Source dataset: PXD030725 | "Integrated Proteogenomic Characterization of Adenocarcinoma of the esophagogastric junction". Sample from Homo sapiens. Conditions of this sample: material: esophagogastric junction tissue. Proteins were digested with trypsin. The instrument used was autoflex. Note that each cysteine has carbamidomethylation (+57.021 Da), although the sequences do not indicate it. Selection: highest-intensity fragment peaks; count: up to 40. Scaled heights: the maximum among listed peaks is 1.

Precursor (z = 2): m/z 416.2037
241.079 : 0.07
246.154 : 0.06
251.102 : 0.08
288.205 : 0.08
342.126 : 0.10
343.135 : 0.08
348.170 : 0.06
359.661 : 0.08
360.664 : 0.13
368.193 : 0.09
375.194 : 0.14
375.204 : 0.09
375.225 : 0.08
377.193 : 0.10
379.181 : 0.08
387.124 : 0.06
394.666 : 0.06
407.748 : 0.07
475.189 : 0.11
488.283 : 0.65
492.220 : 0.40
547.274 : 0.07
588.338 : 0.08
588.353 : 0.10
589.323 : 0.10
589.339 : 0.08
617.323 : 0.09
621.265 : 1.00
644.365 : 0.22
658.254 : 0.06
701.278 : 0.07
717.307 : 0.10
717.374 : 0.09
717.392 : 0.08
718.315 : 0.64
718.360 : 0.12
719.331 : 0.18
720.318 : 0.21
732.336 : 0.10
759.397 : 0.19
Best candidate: LPEDMAR
ID confidence: high
Intensity explained: 40%
Cleavages seen: 5 of 6
Measured neutral mass: 830.393 Da
Residues the ladder does not order: A6-R7
Identified fragments: {"y2": 246.15, "y3": 377.19, "y4": 492.22, "y5": 621.27, "y6": 718.32, "y6^2": 359.66, "y4-NH3": 475.19, "int. PED": 342.13}